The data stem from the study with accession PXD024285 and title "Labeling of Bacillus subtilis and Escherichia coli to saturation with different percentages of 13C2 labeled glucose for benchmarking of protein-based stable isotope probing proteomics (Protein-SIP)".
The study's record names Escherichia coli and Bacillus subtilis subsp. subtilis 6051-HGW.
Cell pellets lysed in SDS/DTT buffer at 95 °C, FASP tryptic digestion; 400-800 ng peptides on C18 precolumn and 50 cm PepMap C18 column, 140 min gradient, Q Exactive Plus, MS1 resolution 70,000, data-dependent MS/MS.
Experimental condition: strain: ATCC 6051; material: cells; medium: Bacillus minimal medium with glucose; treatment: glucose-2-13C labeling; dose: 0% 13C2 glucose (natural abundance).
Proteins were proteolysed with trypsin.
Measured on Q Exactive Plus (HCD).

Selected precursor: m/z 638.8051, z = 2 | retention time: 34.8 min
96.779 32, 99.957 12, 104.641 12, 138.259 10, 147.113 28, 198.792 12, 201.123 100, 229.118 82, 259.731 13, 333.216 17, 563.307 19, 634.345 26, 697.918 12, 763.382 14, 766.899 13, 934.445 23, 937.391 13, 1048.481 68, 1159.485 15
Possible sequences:
#1 VENGNEATESVK | 0.99
Molecular formula: C51H85N15O23 | Monoisotopic mass: 1275.5943 Da | Precursor error: +1.1 ppm | Share of listed intensity explained: 73% | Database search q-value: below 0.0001 | Organism: Bacillus subtilis
Peak annotations:
96.779 32 [?], 99.957 12 [?], 104.641 12 [?], 138.259 10 [?], 147.113 28 [y(1)], 198.792 12 [?], 201.123 100 [a(2)], 229.118 82 [b(2)], 259.731 13 [?], 333.216 17 [y(3)], 563.307 19 [y(5)], 634.345 26 [y(6)], 697.918 12 [?], 763.382 14 [y(7)], 766.899 13 [?], 934.445 23 [y(9)], 937.391 13 [?], 1048.481 68 [y(10)], 1159.485 15 [?]